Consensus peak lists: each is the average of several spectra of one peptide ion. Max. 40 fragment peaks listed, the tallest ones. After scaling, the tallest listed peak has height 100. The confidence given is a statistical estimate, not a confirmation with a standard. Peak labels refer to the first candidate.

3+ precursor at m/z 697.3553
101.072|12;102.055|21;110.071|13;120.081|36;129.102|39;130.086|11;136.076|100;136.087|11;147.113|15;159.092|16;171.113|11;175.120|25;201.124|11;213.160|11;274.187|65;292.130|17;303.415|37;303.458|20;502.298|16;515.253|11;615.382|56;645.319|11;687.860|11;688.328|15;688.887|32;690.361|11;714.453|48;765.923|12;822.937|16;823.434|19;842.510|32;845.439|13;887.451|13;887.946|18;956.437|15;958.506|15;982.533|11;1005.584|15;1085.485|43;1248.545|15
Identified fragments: 101.072 immonium Q, 102.055 immonium E, 136.076 immonium Y, 175.120 y1, 213.160 internal-VL, 274.187 y2, 292.130 internal-YQ, 502.298 y4, 615.382 y5, 714.453 y6, 842.510 y7, 887.451 y14-NH3²⁺, 887.946 y14-NH3²⁺+i, 956.437 b8, 1005.584 y8, 1085.485 b9, 1248.545 b10
ID: ADLERQN[+0.9840]QEYQVLLDVR
Confidence: very strong
Mods: deamidation on N7
Chemical formula: C89H144N26O32
Explained intensity: 57%

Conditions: Taxonomy: Escherichia coli. Frag. method: HCD.